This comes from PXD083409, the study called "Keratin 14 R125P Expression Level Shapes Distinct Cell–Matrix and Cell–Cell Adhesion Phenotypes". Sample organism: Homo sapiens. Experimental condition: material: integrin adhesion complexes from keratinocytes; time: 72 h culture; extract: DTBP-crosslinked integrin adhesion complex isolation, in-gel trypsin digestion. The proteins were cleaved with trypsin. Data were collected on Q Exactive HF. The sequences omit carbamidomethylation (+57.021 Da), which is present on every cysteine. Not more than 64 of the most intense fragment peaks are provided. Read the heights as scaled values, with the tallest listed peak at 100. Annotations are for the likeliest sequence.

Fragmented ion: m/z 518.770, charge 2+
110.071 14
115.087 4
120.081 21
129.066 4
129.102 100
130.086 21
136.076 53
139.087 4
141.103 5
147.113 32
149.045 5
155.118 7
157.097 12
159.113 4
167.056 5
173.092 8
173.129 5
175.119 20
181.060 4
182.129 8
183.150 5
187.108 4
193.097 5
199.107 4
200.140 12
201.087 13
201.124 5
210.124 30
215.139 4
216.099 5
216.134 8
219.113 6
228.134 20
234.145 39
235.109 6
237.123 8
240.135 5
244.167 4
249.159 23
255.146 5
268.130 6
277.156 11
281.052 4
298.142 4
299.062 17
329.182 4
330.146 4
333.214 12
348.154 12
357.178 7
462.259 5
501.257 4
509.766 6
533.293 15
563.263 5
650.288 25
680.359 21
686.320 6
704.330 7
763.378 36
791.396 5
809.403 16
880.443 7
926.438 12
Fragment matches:
| m/z | ion |
|---|---|
| 147.113 | y(1) |
| 462.259 | y(4) |
| 680.359 | y(6) |
| 809.403 | y(7) |
| 228.134 | b(2) |
| 357.178 | b(3) |
| 129.102 | y(1)-18 |
| 130.086 | y(1)-17 |
| 791.396 | y(7)-18 |
| 210.124 | b(2)-18 |
| 200.140 | a(2) |
| 329.182 | a(3) |
| 509.766 | prec-18^2 |
| 330.146 | EAF-18 internal |
| 348.154 | EAF internal |
| 120.081 | imm F |
Top hit: NLEAFTVDK
Posterior probability: 95%
Mods: none | Theoretical neutral mass: 1035.5237 Da | Matched intensity: 40% | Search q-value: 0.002 | Taxon: Homo sapiens | Precursor neutral mass: 1035.525 Da